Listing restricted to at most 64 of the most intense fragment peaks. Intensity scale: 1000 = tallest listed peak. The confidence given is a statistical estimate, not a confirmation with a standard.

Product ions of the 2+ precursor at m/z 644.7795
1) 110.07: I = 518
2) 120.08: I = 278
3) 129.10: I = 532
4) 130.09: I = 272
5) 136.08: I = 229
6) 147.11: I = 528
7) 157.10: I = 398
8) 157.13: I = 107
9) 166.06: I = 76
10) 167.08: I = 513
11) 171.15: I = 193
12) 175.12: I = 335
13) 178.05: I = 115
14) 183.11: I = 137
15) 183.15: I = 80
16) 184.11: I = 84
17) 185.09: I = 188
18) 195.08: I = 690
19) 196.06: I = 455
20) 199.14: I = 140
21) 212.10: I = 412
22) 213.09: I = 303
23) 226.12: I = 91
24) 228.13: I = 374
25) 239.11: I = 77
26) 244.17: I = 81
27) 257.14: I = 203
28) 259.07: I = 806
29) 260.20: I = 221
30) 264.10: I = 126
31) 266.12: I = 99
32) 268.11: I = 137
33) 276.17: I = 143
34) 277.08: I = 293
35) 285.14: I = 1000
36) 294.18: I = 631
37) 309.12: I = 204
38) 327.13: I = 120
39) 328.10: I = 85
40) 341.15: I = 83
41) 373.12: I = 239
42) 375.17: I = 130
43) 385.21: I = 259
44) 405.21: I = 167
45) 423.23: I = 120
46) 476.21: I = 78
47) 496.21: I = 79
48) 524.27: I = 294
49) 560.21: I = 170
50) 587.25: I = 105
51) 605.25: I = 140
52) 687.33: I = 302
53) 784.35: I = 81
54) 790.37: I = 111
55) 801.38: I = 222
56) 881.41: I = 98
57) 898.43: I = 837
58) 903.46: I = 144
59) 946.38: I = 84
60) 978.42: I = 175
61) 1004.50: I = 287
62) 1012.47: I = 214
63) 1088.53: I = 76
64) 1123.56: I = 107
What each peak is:
ion	m/z
y1 +K	147.11
y2 +F	294.18
y3 +E	423.23
y4 +T	524.27
y5 +Y	687.33
y6 +N	801.38
y7 +P	898.43
y8 +N	1012.47
b2 +EM(+15.99)	277.08
y1-H2O	129.10
y1-NH3	130.09
y2-H2O	276.17
y3-H2O	405.21
y6-NH3	784.35
y7-NH3	881.41
b2-CH4SO	213.09
b2-H2O	259.07
b3-CH4SO	327.13
b3-H2O	373.12
internal-PNY	375.17
internal-PNYT	476.21
internal-PNYTE	605.25
imm. F	120.08
imm. Y	136.08
Best match: EM(+15.99)NPNYTEFK
Assignment confidence: 0.99
Modified residues: oxidation on M2 | Theoretical neutral mass: 1287.5442 Da | Precursor mass error: +0.2 ppm | Share of listed intensity explained: 44% | Measured neutral mass: 1287.544 Da | Order not fixed by the main ion series: E1-M2

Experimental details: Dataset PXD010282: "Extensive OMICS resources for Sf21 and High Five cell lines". Organisms in this study: Spodoptera frugiperda and Trichoplusia ni. Conditions of this sample: strain: Sf21; material: cells; extract: tryptic peptides, high pH reversed-phase prefractionated; method: MaxQuant Andromeda peak list, HCD FTMS. The digesting enzyme was trypsin. Charge deconvolution was applied to those fragments whose charge was readable.